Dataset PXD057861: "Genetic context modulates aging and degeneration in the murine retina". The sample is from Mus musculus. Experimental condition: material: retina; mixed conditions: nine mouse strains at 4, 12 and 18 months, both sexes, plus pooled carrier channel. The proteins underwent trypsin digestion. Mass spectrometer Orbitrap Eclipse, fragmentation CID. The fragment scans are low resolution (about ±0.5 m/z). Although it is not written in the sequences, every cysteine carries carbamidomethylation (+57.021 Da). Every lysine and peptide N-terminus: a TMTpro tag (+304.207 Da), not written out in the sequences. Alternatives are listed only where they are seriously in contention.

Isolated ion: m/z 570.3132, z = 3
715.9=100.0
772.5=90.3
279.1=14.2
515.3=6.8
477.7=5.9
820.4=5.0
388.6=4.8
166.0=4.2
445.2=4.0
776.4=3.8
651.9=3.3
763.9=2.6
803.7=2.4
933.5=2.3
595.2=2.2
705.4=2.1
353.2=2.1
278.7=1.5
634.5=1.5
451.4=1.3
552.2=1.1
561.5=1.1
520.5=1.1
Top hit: EAEAAIYHLQLF
Assignment confidence: almost certain, 99%
Other contenders: -
Formula: C74[13C]7H122N16[15N]2O22; Monoisotopic mass: 1707.9157 Da; Precursor error: +1.2 ppm; Intensity explained: 89%; Bonds covered: 7 of 11; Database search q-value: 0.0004; From protein: Pyruvate kinase PKM (Pkm, P52480); Taxon: Mus musculus; Peptide ends: one end was not made by the enzyme
Marked peaks: 166.0 (y1+), 279.1 (y2+), 353.2 (b4++), 445.2 (b6++), 595.2 (b8++), 651.9 (b9++), 705.4 (b4+), 715.9 (b10++), 772.5 (b11++), 776.4 (b5+), 820.4 (y6+), 933.5 (y7+)